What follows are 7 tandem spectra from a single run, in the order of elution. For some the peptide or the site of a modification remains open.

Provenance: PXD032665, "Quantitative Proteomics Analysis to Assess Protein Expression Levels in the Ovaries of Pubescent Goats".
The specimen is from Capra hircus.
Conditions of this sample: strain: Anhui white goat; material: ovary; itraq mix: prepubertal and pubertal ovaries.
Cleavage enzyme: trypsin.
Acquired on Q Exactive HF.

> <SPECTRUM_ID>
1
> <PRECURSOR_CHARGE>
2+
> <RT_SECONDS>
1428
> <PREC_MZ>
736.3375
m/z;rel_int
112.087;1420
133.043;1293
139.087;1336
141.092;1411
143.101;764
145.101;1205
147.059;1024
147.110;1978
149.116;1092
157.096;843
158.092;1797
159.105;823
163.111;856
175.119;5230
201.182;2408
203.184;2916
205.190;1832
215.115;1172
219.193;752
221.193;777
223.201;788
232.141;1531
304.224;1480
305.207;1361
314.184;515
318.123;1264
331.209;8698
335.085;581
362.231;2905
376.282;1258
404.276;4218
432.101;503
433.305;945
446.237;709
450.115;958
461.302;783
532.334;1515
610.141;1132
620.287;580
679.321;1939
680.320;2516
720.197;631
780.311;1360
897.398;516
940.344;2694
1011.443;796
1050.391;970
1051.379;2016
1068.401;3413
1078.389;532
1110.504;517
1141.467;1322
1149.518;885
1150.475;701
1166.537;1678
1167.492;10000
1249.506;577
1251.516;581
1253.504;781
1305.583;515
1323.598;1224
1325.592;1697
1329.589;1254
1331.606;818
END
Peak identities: y3 331.209, y1 175.119, b1 404.276, y8 1068.401, y7 940.344, y8-NH3 1051.379, y1-NH3 158.092, y2 232.141, b2 532.334, R-NH3 immonium 112.087, y6 780.311, b6 1141.467, C(cam) immonium 133.043, a1 376.282, y2-NH3 215.115, internal C(+57.02)C(+57.02)C(+71.04)D 610.141, y8-H2O 1050.391, y4 446.237, y5 620.287, y3-NH3 314.184
Potential peptides:
* (+304.21)-VQC(+57.02)C(+57.02)C(+71.04)DVGR	90%
Matched intensity: 42%

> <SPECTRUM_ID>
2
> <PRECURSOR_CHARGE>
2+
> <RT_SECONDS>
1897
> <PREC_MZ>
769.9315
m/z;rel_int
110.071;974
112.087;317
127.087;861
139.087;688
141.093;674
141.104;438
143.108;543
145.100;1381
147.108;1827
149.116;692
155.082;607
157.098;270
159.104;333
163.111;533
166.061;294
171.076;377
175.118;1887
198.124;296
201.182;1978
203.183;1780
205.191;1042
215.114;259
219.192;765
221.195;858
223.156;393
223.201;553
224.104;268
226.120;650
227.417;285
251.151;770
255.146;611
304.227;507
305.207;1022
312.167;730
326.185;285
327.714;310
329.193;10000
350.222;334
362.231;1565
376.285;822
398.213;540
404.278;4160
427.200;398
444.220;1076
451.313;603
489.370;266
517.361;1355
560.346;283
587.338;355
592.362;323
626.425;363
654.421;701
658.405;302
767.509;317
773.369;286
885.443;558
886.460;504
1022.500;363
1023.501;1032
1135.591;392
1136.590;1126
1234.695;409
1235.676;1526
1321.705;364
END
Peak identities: y3 329.193, b1 404.278, y1 175.118, b2 517.361, y4 444.220, H immonium 110.071, internal GP-CO 127.087, a1 376.285, internal IH 251.151, y3-NH3 312.167, b3 654.421, y2-NH3 255.146, internal GP 155.082, y8 885.443, internal IH-CO 223.156, y10 1135.591, a3 626.425, y9 1022.500, b4 767.509, R-NH3 immonium 112.087, a2 489.370
Potential peptides:
* (+304.21)-VIHIQAEN(+0.98)GPR	99%
Matched intensity: 49%

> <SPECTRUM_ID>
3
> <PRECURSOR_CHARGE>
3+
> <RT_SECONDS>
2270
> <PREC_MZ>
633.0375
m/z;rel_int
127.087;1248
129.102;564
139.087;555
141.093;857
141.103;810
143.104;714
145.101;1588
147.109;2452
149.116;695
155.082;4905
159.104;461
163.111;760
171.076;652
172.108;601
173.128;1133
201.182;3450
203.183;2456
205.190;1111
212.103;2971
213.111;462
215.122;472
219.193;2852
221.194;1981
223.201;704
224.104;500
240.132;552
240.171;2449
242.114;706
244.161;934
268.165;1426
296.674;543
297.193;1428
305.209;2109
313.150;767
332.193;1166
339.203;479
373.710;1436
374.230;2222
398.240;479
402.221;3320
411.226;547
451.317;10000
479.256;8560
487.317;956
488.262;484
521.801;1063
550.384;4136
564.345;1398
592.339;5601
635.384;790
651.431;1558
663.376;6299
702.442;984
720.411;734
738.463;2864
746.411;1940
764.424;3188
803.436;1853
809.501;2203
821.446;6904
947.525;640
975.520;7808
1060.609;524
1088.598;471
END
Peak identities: y1 451.317, b1 479.256, b7 975.520, b5 821.446, b3 663.376, b2 592.339, internal GP 155.082, y2 550.384, b4 764.424, internal GPG 212.103, y4 738.463, y5 809.501, cleaved tag 305.209, b4-H2O 746.411, b5-H2O 803.436, y3 651.431, internal PGI 268.165, a2 564.345, internal GP-CO 127.087, a3 635.384, internal TGPG 313.150, a7 947.525, a8 1060.609, internal PGIA 339.203, b8 1088.598
Potential peptides:
* (+304.21)-C(+71.04)LATGPGIASTVK(+304.21)	90%
Matched intensity: 64%

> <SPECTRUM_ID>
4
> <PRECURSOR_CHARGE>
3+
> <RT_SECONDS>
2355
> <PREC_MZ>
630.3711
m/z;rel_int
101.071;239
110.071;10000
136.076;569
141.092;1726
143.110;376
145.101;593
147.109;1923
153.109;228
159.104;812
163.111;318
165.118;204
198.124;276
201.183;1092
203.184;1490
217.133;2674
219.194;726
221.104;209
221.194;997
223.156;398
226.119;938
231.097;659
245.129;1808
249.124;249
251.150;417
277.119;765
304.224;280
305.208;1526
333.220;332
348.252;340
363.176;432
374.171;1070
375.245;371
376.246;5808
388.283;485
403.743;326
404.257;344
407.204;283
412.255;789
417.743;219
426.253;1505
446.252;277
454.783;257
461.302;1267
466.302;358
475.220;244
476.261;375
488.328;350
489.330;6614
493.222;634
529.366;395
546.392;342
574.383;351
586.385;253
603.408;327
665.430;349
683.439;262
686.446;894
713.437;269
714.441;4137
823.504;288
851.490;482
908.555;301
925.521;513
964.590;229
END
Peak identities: H immonium 110.071, b2 489.330, b1 376.246, b4 714.441, internal PF-CO 217.133, internal PF 245.129, cleaved tag 305.208, b5^2 426.253, internal PFE 374.171, internal PQ 226.119, a4 686.446, y2-H2O 231.097, y4 493.222, y5 925.521, b5 851.490, internal PQH 363.176, internal HL 251.150, internal LPQH 476.261, a1 348.252, internal PQHLK(+304.21) 908.555, a5 823.504, internal PQ-CO 198.124, b3 586.385, y4-H2O 475.220, Q immonium 101.071, b6 964.590, b5-NH3^2 417.743
Potential peptides:
* (+304.21)-ALPQHLK(+304.21)PFET	99%
Matched intensity: 67%
Cleavage: one end was not made by the enzyme

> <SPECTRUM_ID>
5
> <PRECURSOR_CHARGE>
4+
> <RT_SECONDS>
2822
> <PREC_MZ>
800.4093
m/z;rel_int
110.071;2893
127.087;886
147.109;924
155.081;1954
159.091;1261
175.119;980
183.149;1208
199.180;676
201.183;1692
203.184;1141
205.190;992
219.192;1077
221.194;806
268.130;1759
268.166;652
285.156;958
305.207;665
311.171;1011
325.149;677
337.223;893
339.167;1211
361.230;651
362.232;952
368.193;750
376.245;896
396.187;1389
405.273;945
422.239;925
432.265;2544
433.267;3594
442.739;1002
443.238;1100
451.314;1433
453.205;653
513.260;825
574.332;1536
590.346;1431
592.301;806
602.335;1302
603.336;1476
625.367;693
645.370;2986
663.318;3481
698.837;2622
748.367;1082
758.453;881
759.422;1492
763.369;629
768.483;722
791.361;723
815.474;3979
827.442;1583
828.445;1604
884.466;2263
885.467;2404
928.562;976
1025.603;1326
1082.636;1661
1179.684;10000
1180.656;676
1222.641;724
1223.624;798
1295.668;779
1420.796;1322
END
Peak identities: b8^2 663.318, H immonium 110.071, b9^2 698.837, b2-H2O 603.336, y1 451.314, W immonium 159.091, b10^2 748.367, b2^2 311.171, b6^2 513.260, y2 625.367
Potential peptides:
* (+304.21)-RC(+57.02)EAFGWNAVIVDGHSVEELC(+71.04)K(+304.21)	40%
* other	60%

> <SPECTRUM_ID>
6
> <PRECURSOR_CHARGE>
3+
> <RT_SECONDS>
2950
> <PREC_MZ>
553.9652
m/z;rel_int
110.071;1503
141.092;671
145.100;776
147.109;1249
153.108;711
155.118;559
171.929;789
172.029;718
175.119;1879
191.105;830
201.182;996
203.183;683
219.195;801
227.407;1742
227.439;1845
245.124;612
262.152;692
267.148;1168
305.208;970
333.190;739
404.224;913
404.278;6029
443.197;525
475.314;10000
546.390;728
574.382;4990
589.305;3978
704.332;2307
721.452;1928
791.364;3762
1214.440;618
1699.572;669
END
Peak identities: b2 475.314, b1 404.278, b3 574.382, y6 589.305, y8 791.364, y7 704.332, b4 721.452, y1 175.119, y4 404.224, y3 333.190, a3 546.390, y2 262.152, y2-NH3 245.124
Potential peptides:
* (+304.21)-VAVFFSN(+0.98)GQAASR with an M+1 precursor	90%
Matched intensity: 68%
Organism: Capra hircus

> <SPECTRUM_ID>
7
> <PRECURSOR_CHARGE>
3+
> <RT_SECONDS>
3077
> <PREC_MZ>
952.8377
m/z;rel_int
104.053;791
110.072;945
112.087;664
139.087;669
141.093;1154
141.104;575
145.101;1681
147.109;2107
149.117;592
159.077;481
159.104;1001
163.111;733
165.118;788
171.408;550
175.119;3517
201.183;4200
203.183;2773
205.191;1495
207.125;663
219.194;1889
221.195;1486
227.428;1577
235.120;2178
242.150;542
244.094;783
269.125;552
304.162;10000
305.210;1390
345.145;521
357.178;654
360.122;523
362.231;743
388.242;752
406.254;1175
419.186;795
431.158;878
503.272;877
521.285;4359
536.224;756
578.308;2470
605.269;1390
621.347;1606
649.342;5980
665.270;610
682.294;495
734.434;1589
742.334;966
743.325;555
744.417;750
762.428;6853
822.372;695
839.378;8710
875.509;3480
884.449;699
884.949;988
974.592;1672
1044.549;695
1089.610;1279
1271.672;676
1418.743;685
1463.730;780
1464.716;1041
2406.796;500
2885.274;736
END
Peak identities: y2 304.162, y6 839.378, b5 762.428, b4 649.342, b2 521.285, y1 175.119, b6 875.509, b3 578.308, internal PH 235.120, b7 974.592, a4 621.347, a5 734.434, cleaved tag 305.210, y4 605.269, b8 1089.610, b1 406.254, y11^2 isotope 884.949, y5 742.334, H immonium 110.072, internal WDE 431.158, b2-H2O 503.272, y3 419.186, M immonium 104.053, internal DGA 244.094, internal PHWD 536.224, b5-H2O 744.417, y11^2 884.449, y8 1418.743, y7 1271.672, R-NH3 immonium 112.087, internal PH-CO 207.125, internal DGAL 357.178, internal PHWDE 665.270, internal GAL 242.150
Potential peptides:
* (+304.21)-TDGALLVN(+0.98)AMFFK(+304.21)PHWDER	90%
* (+304.21)-TDGALLVNAMFFK(+304.21)PHWDER with an M+1 precursor	10%
The extra dalton could be deamidation or an isotope peak.
Matched intensity: 69%